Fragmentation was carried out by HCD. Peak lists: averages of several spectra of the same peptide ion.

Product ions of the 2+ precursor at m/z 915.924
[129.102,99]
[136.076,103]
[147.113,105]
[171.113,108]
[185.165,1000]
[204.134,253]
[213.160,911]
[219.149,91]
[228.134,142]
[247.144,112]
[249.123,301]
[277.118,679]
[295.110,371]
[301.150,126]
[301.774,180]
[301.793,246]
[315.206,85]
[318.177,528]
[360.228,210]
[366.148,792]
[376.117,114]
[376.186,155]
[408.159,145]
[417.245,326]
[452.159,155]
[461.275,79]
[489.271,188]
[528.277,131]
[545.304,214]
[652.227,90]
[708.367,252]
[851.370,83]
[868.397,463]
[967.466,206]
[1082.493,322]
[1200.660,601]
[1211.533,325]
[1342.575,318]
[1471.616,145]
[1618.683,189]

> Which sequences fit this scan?
IVFEMEDVC(cam)YQVNGK 0.99

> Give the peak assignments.
a2 at 185.165; b2 at 213.160; internal FE at 277.118; y3 at 318.177; y7 at 868.397; y4 at 417.245; y10 at 1211.533; y9 at 1082.493; y11 at 1342.575; internal FE-CO at 249.123; y2 at 204.134; y6 at 708.367; y5 at 545.304; b3 at 360.228; y8 at 967.466; y13 at 1618.683; b4 at 489.271; internal C(cam)YQ at 452.159; internal VFE at 376.186; internal FEM at 408.159; y12 at 1471.616; internal QV at 228.134; y5-NH3 at 528.277; y3-NH3 at 301.150; internal MED at 376.117; internal VF at 247.144; y1 at 147.113; immonium Y at 136.076; y1-H2O at 129.102; internal VF-CO at 219.149; y7-NH3 at 851.370; a4 at 461.275

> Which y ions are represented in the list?
y1, y2, y3, y4, y5, y6, y7, y8, y9, y10, y11, y12 and y13.

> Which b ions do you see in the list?
b2, b3 and b4.

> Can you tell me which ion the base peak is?
The signal at m/z 185.165 is annotated a2: the first 2 residues (IV), charge 1+, minus CO.

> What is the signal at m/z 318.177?
m/z 318.177 is identified as y3, representing the last 3 residues (NGK), charge 1+.